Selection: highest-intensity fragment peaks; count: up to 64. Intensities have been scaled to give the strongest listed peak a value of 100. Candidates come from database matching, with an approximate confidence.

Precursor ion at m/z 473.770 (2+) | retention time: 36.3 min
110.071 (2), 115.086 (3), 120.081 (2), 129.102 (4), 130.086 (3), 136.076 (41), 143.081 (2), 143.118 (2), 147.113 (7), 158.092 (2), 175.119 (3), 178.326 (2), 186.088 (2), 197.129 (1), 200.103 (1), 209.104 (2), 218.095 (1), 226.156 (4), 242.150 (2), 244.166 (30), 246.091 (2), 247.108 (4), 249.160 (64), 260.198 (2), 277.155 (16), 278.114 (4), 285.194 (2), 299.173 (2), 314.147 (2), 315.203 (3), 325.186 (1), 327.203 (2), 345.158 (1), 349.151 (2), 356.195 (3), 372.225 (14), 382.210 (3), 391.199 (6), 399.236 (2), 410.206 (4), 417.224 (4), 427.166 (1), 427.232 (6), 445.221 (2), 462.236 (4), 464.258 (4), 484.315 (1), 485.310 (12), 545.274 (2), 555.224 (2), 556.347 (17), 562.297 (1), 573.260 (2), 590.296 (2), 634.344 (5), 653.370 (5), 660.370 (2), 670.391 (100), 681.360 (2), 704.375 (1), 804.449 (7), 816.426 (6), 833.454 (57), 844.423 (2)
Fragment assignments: {"147.113": "y1 +K", "244.166": "y2 +P", "315.203": "y3 +A", "372.225": "y4 +G", "485.310": "y5 +L", "556.347": "y6 +A", "670.391": "y7 +N", "833.454": "y8 +Y", "277.155": "b2 +IY", "391.199": "b3 +N", "462.236": "b4 +A", "129.102": "y1-18", "130.086": "y1-17", "226.156": "y2-18", "653.370": "y7-17", "816.426": "y8-17", "249.160": "a2", "158.092": "int(NA-28)", "186.088": "int(NA)", "242.150": "int(ALG)", "278.114": "int(YN)", "299.173": "int(NAL)", "349.151": "int(YNA)", "356.195": "int(NALG)", "136.076": "Imm-Y"}
Suggested sequence: IYNALGAPK
Confidence: 99%
Other possibilities: none found
Mods: none
Chemical formula: C44H71N11O12
Calculated monoisotopic mass: 945.5284 Da
Share of listed intensity explained: 82%
Bond coverage: 8 of 8
Measured neutral mass: 945.525 Da
Cleavage: one end was not made by the enzyme
Order taken from the database: none

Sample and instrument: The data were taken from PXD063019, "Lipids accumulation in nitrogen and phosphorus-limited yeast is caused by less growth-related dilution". Species listed for the study: Yarrowia lipolytica and Rhodotorula toruloides. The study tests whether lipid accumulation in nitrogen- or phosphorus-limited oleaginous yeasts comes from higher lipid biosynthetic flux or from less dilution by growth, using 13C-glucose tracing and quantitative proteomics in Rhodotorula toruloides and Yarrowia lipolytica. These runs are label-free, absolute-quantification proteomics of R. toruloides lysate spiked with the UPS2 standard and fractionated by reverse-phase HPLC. Sample conditions: strain: IFO0880; material: cells; method: label-free data-dependent acquisition, Orbitrap Fusion Lumos. Proteins were digested with trypsin. How were the ions fragmented? By HCD.